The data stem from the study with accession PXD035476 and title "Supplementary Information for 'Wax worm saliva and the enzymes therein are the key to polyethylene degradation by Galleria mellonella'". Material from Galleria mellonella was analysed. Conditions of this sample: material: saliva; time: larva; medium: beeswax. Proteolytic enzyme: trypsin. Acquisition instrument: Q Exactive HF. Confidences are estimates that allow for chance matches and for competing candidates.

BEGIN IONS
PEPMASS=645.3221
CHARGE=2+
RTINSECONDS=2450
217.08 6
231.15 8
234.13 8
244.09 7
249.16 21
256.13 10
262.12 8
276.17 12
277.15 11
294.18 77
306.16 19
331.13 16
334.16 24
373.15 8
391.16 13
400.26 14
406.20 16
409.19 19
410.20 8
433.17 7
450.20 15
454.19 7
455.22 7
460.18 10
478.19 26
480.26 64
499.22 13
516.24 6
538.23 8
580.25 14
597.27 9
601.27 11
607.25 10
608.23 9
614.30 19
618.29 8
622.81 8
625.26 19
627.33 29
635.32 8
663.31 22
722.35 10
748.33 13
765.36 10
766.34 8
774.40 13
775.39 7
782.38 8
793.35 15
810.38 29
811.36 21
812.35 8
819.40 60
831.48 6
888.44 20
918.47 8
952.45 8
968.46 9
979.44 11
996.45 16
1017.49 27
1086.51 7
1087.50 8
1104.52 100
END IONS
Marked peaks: 294.18 y(2) +FK, 480.26 y(3) +W, 627.33 y(4) +F, 774.40 y(5) +F, 888.44 y(6) +N, 1017.49 y(7) +E, 1104.52 y(8) +S, 516.24 b(4), 663.31 b(5) +F, 810.38 b(6) +F, 996.45 b(7) +W, 276.17 y(2)-H2O, 277.15 y(2)-NH3, 1086.51 y(8)-H2O, 256.13 b(2)-NH3, 499.22 b(4)-NH3, 793.35 b(6)-NH3, 979.44 b(7)-NH3, 635.32 a(5), 782.38 a(6), 968.46 a(7), 217.08 internal SE, 234.13 internal NF-CO, 244.09 internal EN, 262.12 internal NF, 306.16 internal FW-CO, 331.13 internal SEN, 334.16 internal FW, 373.15 internal ENF-H2O, 391.16 internal ENF, 409.19 internal NFF, 478.19 internal SENF, 538.23 internal ENFF
Plausible peptides:
1. [Carbamidomethyl]-KSENFFWFK - 65%
2. K[Carbamidomethyl]SENFFWFK - 25%
Too few site-determining ions to place the modification firmly.
Protein: Arylphorin-like (LOC113516215, A0ABM3N0F0)
Position in protein: 570-578
Measured neutral mass: 1288.630 Da